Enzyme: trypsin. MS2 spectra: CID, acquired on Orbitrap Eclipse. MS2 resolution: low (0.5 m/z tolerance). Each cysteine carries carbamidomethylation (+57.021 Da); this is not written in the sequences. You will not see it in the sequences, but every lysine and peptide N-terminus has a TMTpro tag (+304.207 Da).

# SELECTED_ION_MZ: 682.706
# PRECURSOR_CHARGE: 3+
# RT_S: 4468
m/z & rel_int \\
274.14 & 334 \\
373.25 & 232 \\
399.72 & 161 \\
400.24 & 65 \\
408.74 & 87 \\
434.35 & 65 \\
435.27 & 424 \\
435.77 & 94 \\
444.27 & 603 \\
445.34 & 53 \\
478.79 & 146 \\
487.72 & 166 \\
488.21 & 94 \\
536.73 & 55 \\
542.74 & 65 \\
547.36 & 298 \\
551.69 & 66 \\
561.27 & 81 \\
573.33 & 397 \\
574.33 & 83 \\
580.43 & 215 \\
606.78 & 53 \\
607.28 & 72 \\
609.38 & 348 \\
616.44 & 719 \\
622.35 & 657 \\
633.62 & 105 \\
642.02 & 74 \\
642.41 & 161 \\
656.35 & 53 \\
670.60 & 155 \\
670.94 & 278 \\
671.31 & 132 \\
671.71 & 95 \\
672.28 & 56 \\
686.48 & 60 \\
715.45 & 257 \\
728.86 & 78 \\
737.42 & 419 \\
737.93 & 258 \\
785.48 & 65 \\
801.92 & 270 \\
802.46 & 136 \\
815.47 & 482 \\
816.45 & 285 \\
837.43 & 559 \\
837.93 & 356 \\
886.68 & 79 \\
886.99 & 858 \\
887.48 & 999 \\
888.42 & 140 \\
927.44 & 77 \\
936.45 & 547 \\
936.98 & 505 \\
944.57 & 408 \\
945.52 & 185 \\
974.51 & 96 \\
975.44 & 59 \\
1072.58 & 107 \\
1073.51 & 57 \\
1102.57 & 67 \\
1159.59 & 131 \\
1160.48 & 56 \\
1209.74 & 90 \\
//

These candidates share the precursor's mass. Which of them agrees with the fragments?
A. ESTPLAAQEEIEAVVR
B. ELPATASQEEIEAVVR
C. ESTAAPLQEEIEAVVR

Selected: B, ELPATASQEEIEAVVR.

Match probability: 99%
Identified fragments: 887.48: b6; 886.99: b14²⁺; 616.44: a3 or b9²⁺; 444.27: y4; 837.43: b13²⁺; 936.45: b15²⁺; 815.47: y7; 737.42: b11²⁺; 944.57: y8; 573.33: y5; 274.14: y2; 547.36: b2; 801.92: b12²⁺; 715.45: b4; 373.25: y3; 580.43: y10²⁺; 945.52: y8 M+1; 888.42: b6 M+1; 1159.59: y10; 1072.58: y9; 974.51: b7; 574.33: y5 M+1; 1102.57: b8; 551.69: b8²⁺; 434.35: b1; 542.74: b8-H2O²⁺; 686.48: y6; 975.44: b7 M+1; 1073.51: y9 M+1; 1160.48: y10 M+1; 536.73: y9²⁺; 606.78: y11-H2O²⁺; 445.34: y4 M+1